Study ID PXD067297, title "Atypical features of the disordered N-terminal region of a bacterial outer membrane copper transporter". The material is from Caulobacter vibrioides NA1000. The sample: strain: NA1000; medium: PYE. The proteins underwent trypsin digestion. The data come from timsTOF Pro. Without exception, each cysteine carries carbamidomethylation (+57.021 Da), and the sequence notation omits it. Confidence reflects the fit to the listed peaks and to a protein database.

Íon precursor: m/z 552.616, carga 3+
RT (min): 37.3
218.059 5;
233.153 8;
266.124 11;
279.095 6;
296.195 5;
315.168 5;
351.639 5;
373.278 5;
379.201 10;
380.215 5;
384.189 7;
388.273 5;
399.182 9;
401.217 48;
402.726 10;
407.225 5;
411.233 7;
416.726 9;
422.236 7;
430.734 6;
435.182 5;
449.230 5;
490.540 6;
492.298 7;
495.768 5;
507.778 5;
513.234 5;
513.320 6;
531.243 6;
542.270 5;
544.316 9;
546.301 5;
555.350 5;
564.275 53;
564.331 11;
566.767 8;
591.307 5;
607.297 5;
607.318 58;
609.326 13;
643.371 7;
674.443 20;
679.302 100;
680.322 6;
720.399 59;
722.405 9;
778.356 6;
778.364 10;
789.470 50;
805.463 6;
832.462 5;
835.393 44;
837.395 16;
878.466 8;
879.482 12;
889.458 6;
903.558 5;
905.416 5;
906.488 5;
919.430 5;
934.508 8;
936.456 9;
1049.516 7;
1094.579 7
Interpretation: HQLIDLTGVDYPER
Posterior probability: 0.99
Intensity explained: 56%
Cleavages seen: 10 of 13
Protein: NADH-quinone oxidoreductase subunit C (nuoC, Q9A6X2)
Position in protein: 54-67
Protein's organism: Caulobacter vibrioides
Measured neutral mass: 1654.826 Da
Cleavage: one end was not made by the enzyme
Fragment assignments: b2 (266.124), int DY (279.095), b3 (379.201), y3-NH3 (384.189), y3 (401.217), b7^2 (411.233), b8-H2O^2 (430.734), int GVDY (435.182), b4 (492.298), y4 (564.275), b5 (607.318), y5 (679.302), b6 (720.399), y6 (778.364), y7 (835.393), b8 (878.466), y8-NH3 (919.430), y8 (936.456), y9 (1049.516)